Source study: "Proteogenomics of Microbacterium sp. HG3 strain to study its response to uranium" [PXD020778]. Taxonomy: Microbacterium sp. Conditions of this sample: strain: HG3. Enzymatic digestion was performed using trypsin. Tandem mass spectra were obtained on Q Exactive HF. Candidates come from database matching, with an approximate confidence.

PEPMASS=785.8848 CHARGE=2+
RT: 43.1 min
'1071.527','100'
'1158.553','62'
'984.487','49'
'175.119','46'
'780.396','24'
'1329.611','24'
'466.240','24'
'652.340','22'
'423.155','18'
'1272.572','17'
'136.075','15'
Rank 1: GALGNSSGFQSVQYR
Confidence: 99%
Alternative assignments: none close
PTMs: none
Elemental formula: C67H103N21O23
Precursor mass error: +0.9 ppm
Intensity explained: 91%
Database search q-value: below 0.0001
Source protein: Tryptophan 2,3-dioxygenase (kynA, A0AAJ5VA37)
Ion assignments:
- 136.075: Imm-Y
- 175.119: y1
- 466.240: y3
- 652.340: y5
- 780.396: y6
- 984.487: y8
- 1071.527: y9
- 1158.553: y10
- 1329.611: y12